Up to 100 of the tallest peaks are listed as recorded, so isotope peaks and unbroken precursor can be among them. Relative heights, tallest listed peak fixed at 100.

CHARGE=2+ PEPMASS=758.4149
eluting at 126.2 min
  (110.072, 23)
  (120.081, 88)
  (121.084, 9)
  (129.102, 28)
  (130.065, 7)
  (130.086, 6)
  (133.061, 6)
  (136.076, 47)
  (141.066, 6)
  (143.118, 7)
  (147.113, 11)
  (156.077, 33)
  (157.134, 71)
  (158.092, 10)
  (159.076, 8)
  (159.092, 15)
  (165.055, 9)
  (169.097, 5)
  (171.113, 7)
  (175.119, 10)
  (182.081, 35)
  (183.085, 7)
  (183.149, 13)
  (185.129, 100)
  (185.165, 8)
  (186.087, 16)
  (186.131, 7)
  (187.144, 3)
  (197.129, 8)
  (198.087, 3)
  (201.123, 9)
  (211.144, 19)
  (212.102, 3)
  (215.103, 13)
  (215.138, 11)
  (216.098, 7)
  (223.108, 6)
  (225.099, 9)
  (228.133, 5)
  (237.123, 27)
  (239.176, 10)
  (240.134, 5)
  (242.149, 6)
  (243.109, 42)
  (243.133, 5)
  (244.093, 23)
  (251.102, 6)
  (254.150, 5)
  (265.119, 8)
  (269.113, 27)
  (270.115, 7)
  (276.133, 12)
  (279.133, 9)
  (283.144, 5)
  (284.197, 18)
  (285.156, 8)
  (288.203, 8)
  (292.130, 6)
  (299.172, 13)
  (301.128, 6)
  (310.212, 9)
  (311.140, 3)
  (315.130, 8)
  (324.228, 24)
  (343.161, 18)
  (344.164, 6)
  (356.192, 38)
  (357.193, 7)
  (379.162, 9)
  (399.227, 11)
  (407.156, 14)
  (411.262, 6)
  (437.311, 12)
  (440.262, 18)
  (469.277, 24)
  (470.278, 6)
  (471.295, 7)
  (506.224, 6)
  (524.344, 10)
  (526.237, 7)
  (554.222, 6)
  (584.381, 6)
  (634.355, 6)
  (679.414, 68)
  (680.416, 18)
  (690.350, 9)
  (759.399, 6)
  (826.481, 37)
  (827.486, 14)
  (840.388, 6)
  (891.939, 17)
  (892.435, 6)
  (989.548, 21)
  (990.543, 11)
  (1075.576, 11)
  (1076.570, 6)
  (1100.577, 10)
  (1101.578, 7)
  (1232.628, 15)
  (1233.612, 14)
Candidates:
  ALVDQYFPIIISH: very high
Mods: none; Calculated monoisotopic mass: 1514.8133 Da; Error: +1.3 ppm; Matched intensity: 64%; Bonds covered: 10 of 12; Protein: Prosaposin (NEMVEDRAFT_v1g244035, A7SAT7); Protein's organism: Nematostella vectensis; Peptide ends: one end was not made by the enzyme
Peak identities: 185.129 -> b2 | 120.081 -> immonium F | 157.134 -> a2 | 679.414 -> y6 | 136.076 -> immonium Y | 243.109 -> y2 | 356.192 -> y3 | 826.481 -> y7 | 156.077 -> y1 | 469.277 -> y4 | 324.228 -> internal PII | 110.072 -> immonium H | 244.093 -> internal DQ | 989.548 -> y8 | 211.144 -> internal PI | 680.416 -> y6 13C | 284.197 -> b3 | 343.161 -> internal VDQ | 1232.628 -> y10 | 407.156 -> internal DQY | 827.486 -> y7 13C | 183.149 -> internal PI-CO | 215.103 -> internal VD | 437.311 -> internal PIII | 399.227 -> b4 | 990.543 -> y8 13C | 1100.577 -> y9-NH3 | 524.344 -> internal PIIIS | 121.084 -> immonium F 13C | 690.350 -> b6 | 225.099 -> y2-H2O | 201.123 -> internal IS | 186.131 -> b2 13C | 216.098 -> internal DQ-CO | 471.295 -> internal FPII | 357.193 -> y3 13C | 1101.578 -> y9-NH3 13C | 344.164 -> internal VDQ 13C | 470.278 -> y4 13C | 506.224 -> internal VDQY | 292.130 -> internal QY | 554.222 -> internal DQYF | 283.144 -> internal YF-CO | 311.140 -> internal YF

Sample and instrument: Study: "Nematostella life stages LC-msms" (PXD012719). Species sampled: Nematostella vectensis. Cleaved with trypsin. Peptides were fragmented with HCD and the spectra were recorded on Q Exactive.